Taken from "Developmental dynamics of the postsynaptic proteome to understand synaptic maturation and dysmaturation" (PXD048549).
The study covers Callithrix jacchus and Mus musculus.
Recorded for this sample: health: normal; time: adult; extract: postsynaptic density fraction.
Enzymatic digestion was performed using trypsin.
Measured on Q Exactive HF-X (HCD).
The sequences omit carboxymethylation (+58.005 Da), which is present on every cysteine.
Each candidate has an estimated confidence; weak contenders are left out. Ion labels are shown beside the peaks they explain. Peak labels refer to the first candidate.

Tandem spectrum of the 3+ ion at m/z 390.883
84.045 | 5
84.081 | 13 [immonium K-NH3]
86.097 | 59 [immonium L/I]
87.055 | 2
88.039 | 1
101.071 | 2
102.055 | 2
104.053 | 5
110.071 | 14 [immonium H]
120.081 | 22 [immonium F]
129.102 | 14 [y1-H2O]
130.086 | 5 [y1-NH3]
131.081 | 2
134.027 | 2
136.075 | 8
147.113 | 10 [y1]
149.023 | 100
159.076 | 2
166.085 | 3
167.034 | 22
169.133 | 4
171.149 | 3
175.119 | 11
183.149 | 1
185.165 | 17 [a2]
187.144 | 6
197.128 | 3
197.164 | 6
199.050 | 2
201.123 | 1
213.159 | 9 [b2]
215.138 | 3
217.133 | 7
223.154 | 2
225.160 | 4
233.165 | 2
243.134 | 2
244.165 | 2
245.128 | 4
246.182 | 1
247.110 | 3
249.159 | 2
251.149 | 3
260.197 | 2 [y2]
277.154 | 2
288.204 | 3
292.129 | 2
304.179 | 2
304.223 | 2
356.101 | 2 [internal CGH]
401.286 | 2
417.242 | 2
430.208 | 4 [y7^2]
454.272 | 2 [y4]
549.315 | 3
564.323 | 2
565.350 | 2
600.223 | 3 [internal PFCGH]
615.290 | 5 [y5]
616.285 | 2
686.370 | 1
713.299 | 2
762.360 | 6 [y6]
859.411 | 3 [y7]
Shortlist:
1. LVVPFCGHIK, 0.99
Mods: only the fixed ones
Formula: C55H87N13O13S
Calculated monoisotopic mass: 1169.6267 Da
Matched intensity: 43%
Bonds covered: 7 of 9
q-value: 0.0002
Neutral mass: 1169.627 Da
Residues whose order the peaks leave open: L1-V2, G7-H8